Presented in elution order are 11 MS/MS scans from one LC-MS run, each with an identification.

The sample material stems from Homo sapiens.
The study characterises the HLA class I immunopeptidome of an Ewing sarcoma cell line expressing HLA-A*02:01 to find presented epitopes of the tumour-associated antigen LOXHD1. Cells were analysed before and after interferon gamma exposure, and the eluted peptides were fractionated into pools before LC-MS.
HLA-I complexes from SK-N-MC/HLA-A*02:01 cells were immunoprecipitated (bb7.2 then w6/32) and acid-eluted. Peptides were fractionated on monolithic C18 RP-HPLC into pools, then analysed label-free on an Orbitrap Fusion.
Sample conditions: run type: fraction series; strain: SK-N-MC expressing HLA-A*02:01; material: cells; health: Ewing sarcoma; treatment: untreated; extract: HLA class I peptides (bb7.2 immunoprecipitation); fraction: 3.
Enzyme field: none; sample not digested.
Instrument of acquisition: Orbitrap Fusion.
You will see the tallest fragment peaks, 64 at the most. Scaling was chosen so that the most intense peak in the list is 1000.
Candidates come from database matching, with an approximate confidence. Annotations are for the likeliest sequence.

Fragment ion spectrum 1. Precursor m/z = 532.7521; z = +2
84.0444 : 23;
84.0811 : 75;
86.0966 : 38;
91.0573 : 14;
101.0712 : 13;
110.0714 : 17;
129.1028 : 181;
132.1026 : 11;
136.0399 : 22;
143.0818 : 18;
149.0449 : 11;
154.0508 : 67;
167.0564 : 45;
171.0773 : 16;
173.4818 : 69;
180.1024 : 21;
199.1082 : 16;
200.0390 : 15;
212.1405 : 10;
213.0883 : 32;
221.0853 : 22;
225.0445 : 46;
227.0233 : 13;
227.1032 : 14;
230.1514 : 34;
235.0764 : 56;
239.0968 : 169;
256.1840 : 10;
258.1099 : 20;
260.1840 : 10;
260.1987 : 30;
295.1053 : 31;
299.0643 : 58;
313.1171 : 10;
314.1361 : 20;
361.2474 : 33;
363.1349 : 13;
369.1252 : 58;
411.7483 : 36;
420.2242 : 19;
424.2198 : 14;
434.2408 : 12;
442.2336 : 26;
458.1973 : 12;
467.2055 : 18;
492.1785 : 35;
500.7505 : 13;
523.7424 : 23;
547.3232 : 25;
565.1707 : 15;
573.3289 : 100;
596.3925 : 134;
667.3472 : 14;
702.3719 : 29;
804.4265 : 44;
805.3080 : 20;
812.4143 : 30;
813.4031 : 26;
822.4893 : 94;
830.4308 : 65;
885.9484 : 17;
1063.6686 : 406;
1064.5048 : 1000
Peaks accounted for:
132.10  y1 +L
260.20  y2 +K
361.25  y3 +T
573.33  y5 +PD
702.37  y6 +E
830.43  y7 +Q
235.08  b2 +SM[Oxidation]
363.13  b3 +Q
492.18  b4 +E
805.31  b7 +PDT
467.21  b8 2+ +K
812.41  y7-H2O
813.40  y7-NH3
171.08  b2-CH4SO
458.20  b8-H2O 2+
500.75  p-CH4SO 2+
1064.50  p
84.04  imm(E-H2O)
84.08  imm(K-NH3)
86.10  imm(L/I)
101.07  imm(Q)
Suggested sequence: SM[Oxidation]QEPDTKL [90%]
PTMs: oxidation on M2 | Elemental formula: C43H73N11O18S | Bond coverage: 6 of 8 | Protein's organism: Homo sapiens

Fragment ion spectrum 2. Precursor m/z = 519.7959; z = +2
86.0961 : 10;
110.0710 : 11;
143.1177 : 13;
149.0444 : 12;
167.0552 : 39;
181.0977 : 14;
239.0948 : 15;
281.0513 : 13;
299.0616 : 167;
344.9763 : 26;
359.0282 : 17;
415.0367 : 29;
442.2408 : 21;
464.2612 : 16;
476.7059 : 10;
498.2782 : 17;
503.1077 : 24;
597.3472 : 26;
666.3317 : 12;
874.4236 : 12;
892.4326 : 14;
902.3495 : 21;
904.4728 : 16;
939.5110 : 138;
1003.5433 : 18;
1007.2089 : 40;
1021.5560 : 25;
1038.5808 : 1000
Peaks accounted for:
597.35  y5
442.24  b4
666.33  b6 +HS
904.47  b8-NH3
143.12  a2
1038.58  p
86.10  imm(L/I)
110.07  imm(H)
Suggested sequence: GLRDHSVRV [90%]
PTMs: none | Elemental formula: C43H75N17O13 | Bond coverage: 2 of 8 | Protein's organism: Homo sapiens

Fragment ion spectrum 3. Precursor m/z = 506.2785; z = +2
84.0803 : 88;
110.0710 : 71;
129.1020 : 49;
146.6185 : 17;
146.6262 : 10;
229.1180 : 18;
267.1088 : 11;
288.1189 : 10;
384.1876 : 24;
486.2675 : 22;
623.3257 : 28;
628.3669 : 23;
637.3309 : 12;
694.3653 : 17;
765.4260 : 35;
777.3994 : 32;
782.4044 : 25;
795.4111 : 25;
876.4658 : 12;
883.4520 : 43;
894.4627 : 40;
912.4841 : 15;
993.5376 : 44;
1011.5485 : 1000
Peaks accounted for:
384.19  y3 +HEV
782.40  y7
883.45  y8 +T
628.37  b6
765.43  b7 +H
894.46  b8 +E
229.12  y2-H2O
876.47  b8-H2O
1011.55  p
84.08  imm(K-NH3)
110.07  imm(H)
Suggested sequence: KTGEVLHEV [99%]
PTMs: none | Elemental formula: C44H74N12O15 | Bond coverage: 5 of 8 | Protein's organism: Homo sapiens

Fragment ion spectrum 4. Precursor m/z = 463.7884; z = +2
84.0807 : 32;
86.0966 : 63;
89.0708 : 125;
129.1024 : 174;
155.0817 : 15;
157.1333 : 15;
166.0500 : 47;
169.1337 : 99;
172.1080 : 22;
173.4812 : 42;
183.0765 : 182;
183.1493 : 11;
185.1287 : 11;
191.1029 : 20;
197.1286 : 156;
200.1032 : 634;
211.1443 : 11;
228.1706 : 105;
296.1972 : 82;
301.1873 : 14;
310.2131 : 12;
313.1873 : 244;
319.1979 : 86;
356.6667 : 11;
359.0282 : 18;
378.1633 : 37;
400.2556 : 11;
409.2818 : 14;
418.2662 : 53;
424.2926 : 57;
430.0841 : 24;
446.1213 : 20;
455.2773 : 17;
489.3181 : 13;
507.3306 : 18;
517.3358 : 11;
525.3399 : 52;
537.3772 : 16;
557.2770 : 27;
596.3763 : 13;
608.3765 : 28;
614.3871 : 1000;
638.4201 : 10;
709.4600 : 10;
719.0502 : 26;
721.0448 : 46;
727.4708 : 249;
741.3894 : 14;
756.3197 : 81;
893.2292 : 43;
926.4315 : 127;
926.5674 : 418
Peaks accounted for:
191.10  y2 +TA
319.20  y3 +K
418.27  y4 +V
517.34  y5 +V
614.39  y6 +P
727.47  y7 +I
200.10  b2 +AQ
313.19  b3 +I
608.38  b6 +PVV
301.19  y3-H2O
400.26  y4-H2O
596.38  y6-H2O
709.46  y7-H2O
183.08  b2-NH3
172.11  a2
455.28  p-NH3 2+
926.57  p
169.13  int. PV-CO
183.15  int. IP-CO
197.13  int. PV
211.14  int. IP
228.17  int. VK
296.20  int. PVV
310.21  int. IPV
409.28  int. IPVV
424.29  int. PVVK
525.34  int. PVVKT
84.08  imm(K-NH3)
86.10  imm(L/I)
Suggested sequence: AQIPVVKTA [99%]
PTMs: none | Elemental formula: C42H75N11O12 | Bond coverage: 6 of 8 | Protein's organism: Homo sapiens

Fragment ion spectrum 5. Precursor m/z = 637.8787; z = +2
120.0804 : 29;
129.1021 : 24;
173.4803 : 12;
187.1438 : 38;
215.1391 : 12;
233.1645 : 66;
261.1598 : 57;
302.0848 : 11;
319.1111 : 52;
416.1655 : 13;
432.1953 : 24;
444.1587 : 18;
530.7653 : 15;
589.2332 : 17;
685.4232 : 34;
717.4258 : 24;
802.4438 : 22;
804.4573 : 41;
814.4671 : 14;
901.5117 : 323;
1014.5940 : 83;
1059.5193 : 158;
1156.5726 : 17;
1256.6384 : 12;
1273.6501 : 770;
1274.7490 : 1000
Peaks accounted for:
717.43  y6
804.46  y7 +S
901.51  y8 +P
1014.59  y9 +L
261.16  b2 +FL
233.16  a2
1274.75  p
120.08  imm(F)
Suggested sequence: FLLPSSKIRDV [90%]
PTMs: none | Elemental formula: C59H99N15O16 | Bond coverage: 4 of 10 | Protein's organism: Homo sapiens

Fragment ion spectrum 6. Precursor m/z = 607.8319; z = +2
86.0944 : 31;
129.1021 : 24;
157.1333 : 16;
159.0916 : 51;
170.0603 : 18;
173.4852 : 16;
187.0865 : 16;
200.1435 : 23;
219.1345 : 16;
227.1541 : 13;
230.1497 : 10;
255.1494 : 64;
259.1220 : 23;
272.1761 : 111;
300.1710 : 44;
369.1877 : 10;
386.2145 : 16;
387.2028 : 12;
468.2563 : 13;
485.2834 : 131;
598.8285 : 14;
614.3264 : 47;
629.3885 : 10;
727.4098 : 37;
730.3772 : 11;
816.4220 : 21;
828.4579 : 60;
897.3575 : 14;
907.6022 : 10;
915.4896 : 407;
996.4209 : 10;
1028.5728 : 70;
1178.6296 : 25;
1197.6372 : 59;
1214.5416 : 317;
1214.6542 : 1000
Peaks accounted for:
485.28  y4
614.33  y5 +E
727.41  y6 +L
828.46  y7 +T
915.49  y8 +S
1028.57  y9 +L
300.17  b2 +WL
387.20  b3 +S
730.38  b6 +TLE
468.26  y4-NH3
272.18  a2
598.83  p-H2O 2+
1214.65  p
86.09  imm(L/I)
159.09  imm(W)
Suggested sequence: WLSTLEPRNV [99%]
PTMs: none | Elemental formula: C55H87N15O16 | Bond coverage: 6 of 9 | Protein's organism: Homo sapiens

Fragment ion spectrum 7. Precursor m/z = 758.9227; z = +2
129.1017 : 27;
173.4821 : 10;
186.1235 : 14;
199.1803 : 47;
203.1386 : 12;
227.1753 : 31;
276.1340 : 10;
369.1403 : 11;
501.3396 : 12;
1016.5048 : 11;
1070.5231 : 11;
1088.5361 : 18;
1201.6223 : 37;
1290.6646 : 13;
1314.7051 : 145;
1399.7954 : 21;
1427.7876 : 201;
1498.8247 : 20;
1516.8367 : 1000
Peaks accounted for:
203.14  y2 +LA
501.34  y5 +GKL
1290.66  y11
227.18  b2 +LL
1016.50  b8
1201.62  b10 +GK
1314.71  b11 +L
1427.79  b12 +L
199.18  a2
1399.80  a12
1516.84  p
Suggested sequence: LLEEQFQQGKLLA [90%]
PTMs: none | Elemental formula: C69H113N17O21 | Bond coverage: 5 of 12 | Protein's organism: Homo sapiens

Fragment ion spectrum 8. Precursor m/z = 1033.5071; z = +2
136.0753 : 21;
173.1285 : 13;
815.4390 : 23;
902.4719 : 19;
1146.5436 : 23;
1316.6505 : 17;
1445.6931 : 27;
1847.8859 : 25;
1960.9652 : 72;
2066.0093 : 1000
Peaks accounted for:
815.44  y8
902.47  y9 +S
1146.54  y11 +DE
1316.65  y13 +GL
1445.69  y14 +E
1847.89  b18
1960.97  b19 +L
173.13  a2
2066.01  p
136.08  imm(Y)
Suggested sequence: SLYSGIEGLDESPSRNAALS [90%]
PTMs: none | Elemental formula: C87H140N24O34 | Bond coverage: 7 of 19 | Protein's organism: Homo sapiens

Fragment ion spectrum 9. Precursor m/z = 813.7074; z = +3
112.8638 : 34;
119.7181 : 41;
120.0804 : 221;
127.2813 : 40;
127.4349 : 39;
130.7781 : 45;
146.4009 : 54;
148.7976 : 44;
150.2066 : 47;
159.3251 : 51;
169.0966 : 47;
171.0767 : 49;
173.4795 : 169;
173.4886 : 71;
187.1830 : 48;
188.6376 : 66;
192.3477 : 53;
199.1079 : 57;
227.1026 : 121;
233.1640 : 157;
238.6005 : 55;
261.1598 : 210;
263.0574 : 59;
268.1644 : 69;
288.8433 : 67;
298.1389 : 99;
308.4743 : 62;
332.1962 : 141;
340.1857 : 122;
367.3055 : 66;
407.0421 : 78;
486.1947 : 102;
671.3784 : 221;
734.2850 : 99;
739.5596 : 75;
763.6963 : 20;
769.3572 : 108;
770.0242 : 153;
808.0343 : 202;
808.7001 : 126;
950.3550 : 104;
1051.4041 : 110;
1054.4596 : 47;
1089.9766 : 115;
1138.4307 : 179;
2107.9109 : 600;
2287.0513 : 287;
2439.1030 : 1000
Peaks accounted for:
486.19  y5
734.29  y7 +TM[Oxidation]
950.36  y9 +SE
1051.40  y10 +T
1138.43  y11 +S
2107.91  y20
1054.46  y20 2+
1089.98  y21 2+ +A
261.16  b2 +FL
332.20  b3 +A
671.38  b6 +PEL
233.16  a2
808.03  p-NH3 3+
2439.10  p
169.10  int. AP
199.11  int. PE-CO
227.10  int. PE
268.16  int. PAV
298.14  int. APE
340.19  int. PEL
120.08  imm(F)
Suggested sequence: FLAPELPAVSEFSTSETM[Oxidation]GHSAD [90%]
PTMs: oxidation on M18 | Elemental formula: C106H159N25O39S | Bond coverage: 8 of 22 | Protein's organism: Homo sapiens

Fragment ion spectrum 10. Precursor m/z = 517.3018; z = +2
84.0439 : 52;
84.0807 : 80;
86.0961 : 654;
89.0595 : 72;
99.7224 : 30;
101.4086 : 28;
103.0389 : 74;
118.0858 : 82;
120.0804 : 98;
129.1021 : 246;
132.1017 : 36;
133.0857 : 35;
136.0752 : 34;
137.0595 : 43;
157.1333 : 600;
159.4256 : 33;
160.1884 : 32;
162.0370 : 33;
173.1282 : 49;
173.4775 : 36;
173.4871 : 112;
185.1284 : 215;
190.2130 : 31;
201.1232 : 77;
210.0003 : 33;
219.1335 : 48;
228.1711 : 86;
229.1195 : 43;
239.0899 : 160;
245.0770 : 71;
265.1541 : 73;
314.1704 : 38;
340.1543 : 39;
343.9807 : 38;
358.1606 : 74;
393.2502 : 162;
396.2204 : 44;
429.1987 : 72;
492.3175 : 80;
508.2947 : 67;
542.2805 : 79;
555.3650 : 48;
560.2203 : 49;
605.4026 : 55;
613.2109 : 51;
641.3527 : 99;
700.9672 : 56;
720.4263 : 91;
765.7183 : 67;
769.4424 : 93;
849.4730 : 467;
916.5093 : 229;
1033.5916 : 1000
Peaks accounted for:
118.09  y1 +V
265.15  y2 +F
393.25  y3 +K
492.32  y4 +V
605.40  y5 +L
720.43  y6 +D
849.47  y7 +E
185.13  b2 +AI
314.17  b3 +E
429.20  b4 +D
542.28  b5 +L
641.35  b6 +V
769.44  b7 +K
916.51  b8 +F
157.13  a2
508.29  p-H2O 2+
1033.59  p
201.12  int. DL-CO
228.17  int. VK
229.12  int. DL
245.08  int. ED
358.16  int. IED
84.04  imm(E-H2O)
84.08  imm(K-NH3)
86.10  imm(L/I)
120.08  imm(F)
Suggested sequence: AIEDLVKFV [99%]
PTMs: none | Elemental formula: C49H80N10O14 | Bond coverage: 7 of 8 | Protein's organism: Homo sapiens

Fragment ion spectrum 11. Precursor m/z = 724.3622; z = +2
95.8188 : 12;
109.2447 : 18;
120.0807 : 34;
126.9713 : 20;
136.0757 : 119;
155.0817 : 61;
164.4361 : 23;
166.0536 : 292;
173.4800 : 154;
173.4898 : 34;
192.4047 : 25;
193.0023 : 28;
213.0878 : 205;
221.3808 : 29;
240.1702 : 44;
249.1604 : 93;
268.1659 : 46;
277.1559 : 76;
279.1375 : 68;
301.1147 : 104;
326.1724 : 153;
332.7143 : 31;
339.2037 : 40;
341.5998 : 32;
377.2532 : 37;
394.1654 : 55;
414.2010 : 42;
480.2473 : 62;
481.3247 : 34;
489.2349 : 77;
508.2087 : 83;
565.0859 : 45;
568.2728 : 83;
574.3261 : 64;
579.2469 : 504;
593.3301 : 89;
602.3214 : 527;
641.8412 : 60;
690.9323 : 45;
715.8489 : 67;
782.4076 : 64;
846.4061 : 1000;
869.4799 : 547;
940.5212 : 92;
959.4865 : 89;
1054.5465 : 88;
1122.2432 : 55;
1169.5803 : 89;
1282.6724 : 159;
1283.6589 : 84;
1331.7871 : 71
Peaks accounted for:
166.05  y1 +M[Oxidation]
279.14  y2 +L
394.17  y3 +D
508.21  y4 +N
579.25  y5 +A
846.41  y8 +PGI
959.49  y9 +L
277.16  b2 +YL
489.23  b4 +PD
602.32  b5 +L
869.48  b8 +PGI
940.52  b9 +A
1169.58  b11 +ND
1282.67  b12 +L
782.41  y8-CH4SO
249.16  a2
574.33  a5
715.85  p-NH3 2+
155.08  int. PG
213.09  int. PD
268.17  int. LPG
301.11  int. AND
326.17  int. LPD
339.20  int. PGIA
414.20  int. IAND
480.25  int. PDLPG
568.27  int. PGIAND
593.33  int. PDLPGI
136.08  imm(Y)
Suggested sequence: YLPDLPGIANDLM[Oxidation] [99%]
PTMs: oxidation on M13 | Elemental formula: C65H102N14O21S | Bond coverage: 8 of 12